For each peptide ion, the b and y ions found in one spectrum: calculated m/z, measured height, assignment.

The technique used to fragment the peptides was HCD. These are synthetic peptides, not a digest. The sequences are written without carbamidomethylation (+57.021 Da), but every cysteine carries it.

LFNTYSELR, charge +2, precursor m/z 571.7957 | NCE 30
175.119 <5> y1
261.160 <18> b2
288.203 <9> y2
375.203 <3> b3
417.246 <1> y3
504.278 <16> y4
667.341 <27> y5
768.389 <26> y6
882.432 <100> y7
1029.500 <16> y8

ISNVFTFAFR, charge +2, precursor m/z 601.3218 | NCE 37
175.119 <24> y1
201.123 <13> b2
315.166 <17> b3
322.187 <4> y2
393.224 <6> y3
414.235 <4> b4
540.293 <14> y4
641.341 <43> y5
788.409 <100> y6
887.477 <28> y7
1001.520 <24> y8
1088.552 <45> y9

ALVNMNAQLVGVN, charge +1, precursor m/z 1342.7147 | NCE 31
185.128 <23> b2
284.197 <18> b3
388.219 <15> y4
398.240 <36> b4
529.280 <47> b5
643.323 <48> b6
714.360 <100> b7
842.419 <67> b8
955.503 <75> b9
1054.571 <17> b10

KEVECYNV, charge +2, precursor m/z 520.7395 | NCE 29
118.086 <38> y1
232.129 <42> y2
258.145 <10> b2
323.647 <14> b5++
357.213 <46> b3
395.193 <7> y3
405.179 <4> b6++
462.200 <6> b7++
486.256 <38> b4
646.286 <100> b5
684.266 <1> y5
809.350 <52> b6
923.393 <41> b7

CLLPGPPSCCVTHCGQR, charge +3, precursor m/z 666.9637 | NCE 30
175.119 <3> y1
274.122 <54> b2
360.199 <2> y3
387.206 <28> b3
520.230 <4> y4
657.289 <4> y5
681.279 <10> y11++
729.805 <56> y12++
758.316 <27> y13++
806.843 <100> y14++
863.385 <11> y15++
1017.435 <3> y8
1264.498 <2> y10
1361.551 <5> y11

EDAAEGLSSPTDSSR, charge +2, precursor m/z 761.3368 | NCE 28
175.119 <3> y1
245.077 <9> b2
262.151 <2> y2
316.114 <24> b3
349.183 <11> y3
387.151 <15> b4
464.210 <2> y4
516.194 <11> b5
565.258 <2> y5
573.215 <7> b6
603.784 <2> y12++
639.302 <2> y13++
662.310 <44> y6
686.299 <11> b7
749.342 <44> y7
773.331 <3> b8
836.374 <100> y8
949.458 <20> y9
1006.480 <83> y10
1135.523 <37> y11
1206.560 <11> y12
1277.597 <3> y13

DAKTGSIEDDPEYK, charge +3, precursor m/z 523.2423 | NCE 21
147.113 <7> y1
187.071 <13> b2
268.639 <10> y4++
280.637 <2> b6++
310.176 <13> y2
315.166 <4> b3
326.153 <4> y5++
337.179 <5> b7++
383.666 <7> y6++
401.701 <30> b8++
416.214 <2> b4
448.188 <18> y7++
459.214 <9> b9++
473.235 <3> b5
504.730 <9> y8++
516.728 <9> b10++
536.271 <58> y4
560.267 <75> b6
627.280 <3> y11++
629.775 <2> b12++
651.298 <24> y5
673.352 <57> b7
691.328 <21> y12++
711.307 <2> b13++
726.846 <1> y13++
766.325 <100> y6
802.394 <7> b8
895.368 <68> y7
917.421 <2> b9
1032.448 <3> b10

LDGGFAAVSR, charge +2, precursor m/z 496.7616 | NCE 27
175.119 <4> y1
229.118 <38> b2
262.151 <10> y2
286.140 <6> b3
325.685 <2> y6++
343.161 <4> b4
361.219 <11> y3
432.257 <30> y4
440.220 <1> y9++
490.230 <3> b5
503.294 <59> y5
650.362 <20> y6
707.383 <13> y7
764.405 <100> y8
879.432 <59> y9

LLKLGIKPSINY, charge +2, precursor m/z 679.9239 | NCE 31
182.081 <47> y1
227.175 <34> b2
296.124 <43> y2
355.270 <25> b3
409.208 <4> y3
468.354 <77> b4
496.240 <2> y4
525.376 <21> b5
532.366 <4> b10++
566.840 <89> y10++
589.387 <13> b11++
593.293 <100> y5
623.382 <15> y11++
638.460 <28> b6
721.388 <43> y6
766.555 <11> b7
834.472 <13> y7
891.493 <86> y8
950.640 <7> b9
1004.578 <76> y9
1063.724 <22> b10
1132.672 <31> y10
1177.767 <4> b11

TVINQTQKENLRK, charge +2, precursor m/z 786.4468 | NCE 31
147.113 <4> y1
201.123 <56> b2
303.214 <8> y2
314.207 <8> b3
416.298 <4> y3
428.250 <9> b4
530.341 <12> y4
556.309 <4> b5
572.825 <8> y9++
629.847 <51> y10++
659.383 <23> y5
686.389 <100> y11++
713.394 <20> b12++
735.923 <11> y12++
787.478 <22> y6
915.537 <25> y7
1016.585 <39> y8
1042.553 <6> b9
1144.643 <17> y9
1258.686 <39> y10
1371.770 <16> y11

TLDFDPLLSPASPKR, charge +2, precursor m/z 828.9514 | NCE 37
175.119 <11> y1
215.139 <27> b2
330.166 <30> b3
400.267 <6> y3
477.234 <1> b4
487.299 <4> y4
533.324 <5> y10++
558.336 <2> y5
592.261 <3> b5
655.389 <40> y6
689.314 <1> b6
742.421 <50> y7
802.398 <2> b7
855.505 <27> y8
968.589 <10> y9
1065.641 <100> y10
1180.668 <13> y11
1327.737 <4> y12
1442.764 <8> y13